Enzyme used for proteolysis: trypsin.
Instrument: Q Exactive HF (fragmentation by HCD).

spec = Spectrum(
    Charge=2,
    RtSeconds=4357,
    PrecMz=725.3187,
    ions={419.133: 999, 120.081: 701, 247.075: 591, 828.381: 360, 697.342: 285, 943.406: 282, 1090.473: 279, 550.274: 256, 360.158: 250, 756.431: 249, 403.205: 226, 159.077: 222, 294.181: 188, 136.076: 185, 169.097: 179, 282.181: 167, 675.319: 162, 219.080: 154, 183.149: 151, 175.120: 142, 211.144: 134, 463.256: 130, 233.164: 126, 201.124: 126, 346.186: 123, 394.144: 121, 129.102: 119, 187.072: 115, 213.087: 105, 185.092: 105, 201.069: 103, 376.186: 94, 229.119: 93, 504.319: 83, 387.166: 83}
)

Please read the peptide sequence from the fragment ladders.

The precursor at m/z 725.3187 with charge 2+ has a neutral mass of 1448.623 Da.

y series, C-terminal end first, starting from the mass of water plus a proton (19.018):
y1 175.120: +156.102 = R
y(n) 346.186: +171.066 = a gap that may be G + N (this step gives no order)
y(n) 403.205: +57.019 = G
y(n) 550.274: +147.069 = F
y(n) 697.342: +147.068 = F
y(n) 828.381: +131.039 = M
y(n) 943.406: +115.025 = D
y(n) 1090.473: +147.067 = F
MH+ exceeds the last y ion by 359.16, corresponding to a stretch of undetermined residues

b series | from N-terminus | start H+ (1.007):
b2 247.075: +246.068 = a gap that may be D + M (this step gives no order)
b3 360.158: +113.083 = L/I

Reading, N- to C-terminus: [246.068 Da]LFDMFFG[171.066 Da]R (unresolved stretches are given as masses). L stands for leucine or isoleucine, which have the same mass.

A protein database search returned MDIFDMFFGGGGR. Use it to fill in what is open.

- MD: calculated 246.067, observed 246.068
- GGG: calculated 171.064, observed 171.066
Total: 1448.622 Da calculated, 1448.623 Da from the precursor.

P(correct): 99%
Peak assignments:
120.081  imm(F)
175.120  y1
201.124  DI-CO internal
219.080  a2
229.119  DI internal
247.075  b2
346.186  y4
360.158  b3
376.186  DIF internal
394.144  FDM internal
403.205  y5
550.274  y6
697.342  y7
828.381  y8
943.406  y9
1090.473  y10